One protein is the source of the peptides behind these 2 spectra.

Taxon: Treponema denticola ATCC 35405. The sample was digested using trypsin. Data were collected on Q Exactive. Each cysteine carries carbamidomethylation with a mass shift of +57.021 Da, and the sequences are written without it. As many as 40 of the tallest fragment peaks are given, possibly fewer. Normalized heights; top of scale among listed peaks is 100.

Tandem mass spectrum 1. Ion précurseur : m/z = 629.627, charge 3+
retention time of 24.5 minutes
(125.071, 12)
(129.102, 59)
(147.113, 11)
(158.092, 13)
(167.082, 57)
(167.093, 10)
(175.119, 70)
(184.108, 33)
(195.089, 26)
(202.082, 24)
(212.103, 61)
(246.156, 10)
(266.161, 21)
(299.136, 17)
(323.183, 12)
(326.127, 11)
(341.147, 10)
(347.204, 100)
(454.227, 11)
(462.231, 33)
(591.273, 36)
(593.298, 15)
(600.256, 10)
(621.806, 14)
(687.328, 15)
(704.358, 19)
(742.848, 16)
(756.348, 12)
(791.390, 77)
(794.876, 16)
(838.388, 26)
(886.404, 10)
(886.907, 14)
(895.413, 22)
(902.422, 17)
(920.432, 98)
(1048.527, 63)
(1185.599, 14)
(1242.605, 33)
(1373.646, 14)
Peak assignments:
| m/z | ion |
|---|---|
| 158.092 | y1-17 |
| 167.093 | int. GH-28 |
| 175.119 | y1 |
| 184.108 | a2 |
| 195.089 | int. GH |
| 202.082 | int. NS |
| 212.103 | b2 |
| 246.156 | y2 |
| 266.161 | int. HK |
| 299.136 | b3 |
| 323.183 | int. GHK |
| 326.127 | int. MGH |
| 347.204 | y3 |
| 454.227 | int. MGHK |
| 462.231 | y4 |
| 591.273 | y5 |
| 593.298 | y10(2+) |
| 621.806 | y11(2+) |
| 687.328 | y12(2+) |
| 704.358 | y6 |
| 742.848 | y13-17(2+) |
| 791.390 | y7 |
| 794.876 | y14(2+) |
| 838.388 | y15(2+) |
| 886.404 | y16-18(2+) |
| 886.907 | y16-18(2+) 13C |
| 895.413 | y16(2+) |
| 902.422 | y8-18 |
| 920.432 | y8 |
| 1048.527 | y9 |
| 1242.605 | y11 |
| 1373.646 | y12 |
Sequence: PNSSQMGHKESIEDTAR (0.99)

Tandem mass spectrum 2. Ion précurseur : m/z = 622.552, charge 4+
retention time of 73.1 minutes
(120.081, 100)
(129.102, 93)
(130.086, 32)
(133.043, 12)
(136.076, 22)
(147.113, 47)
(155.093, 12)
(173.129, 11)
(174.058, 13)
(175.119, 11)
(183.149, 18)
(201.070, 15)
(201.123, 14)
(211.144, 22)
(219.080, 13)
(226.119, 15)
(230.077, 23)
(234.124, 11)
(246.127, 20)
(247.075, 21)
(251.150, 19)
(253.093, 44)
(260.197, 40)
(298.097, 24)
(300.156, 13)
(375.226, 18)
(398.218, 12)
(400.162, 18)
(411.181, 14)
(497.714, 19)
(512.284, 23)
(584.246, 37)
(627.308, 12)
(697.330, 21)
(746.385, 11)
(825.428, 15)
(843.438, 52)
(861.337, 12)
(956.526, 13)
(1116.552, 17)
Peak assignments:
| m/z | ion |
|---|---|
| 120.081 | imm F |
| 129.102 | y1-18 |
| 130.086 | y1-17 |
| 133.043 | imm C(cam) |
| 147.113 | y1 |
| 183.149 | int. LP-28 |
| 211.144 | int. LP |
| 219.080 | a2 |
| 230.077 | int. DN |
| 247.075 | b2 |
| 251.150 | int. LH |
| 253.093 | int. HD |
| 260.197 | y2 |
| 298.097 | int. HC |
| 300.156 | int. DAI |
| 375.226 | y3 |
| 398.218 | int. FLH |
| 400.162 | int. FHD |
| 411.181 | int. LHC |
| 512.284 | y4 |
| 584.246 | int. PSFHD |
| 627.308 | y10(2+) |
| 697.330 | int. PSFHDL |
| 746.385 | y6 |
| 825.428 | y7-18 |
| 843.438 | y7 |
| 861.337 | b8 |
| 956.526 | y8 |
| 1116.552 | y9 |
Sequence: MDNADKDAIFLHCLPSFHDLK (0.99)

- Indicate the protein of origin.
  Ornithine carbamoyltransferase, catabolic (arcB, Q73P70).

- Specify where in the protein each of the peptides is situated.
  PNSSQMGHKESIEDTAR (88-104), MDNADKDAIFLHCLPSFHDLK (268-288).

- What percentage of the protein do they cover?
  covered=38; length=338 residues; coverage=11%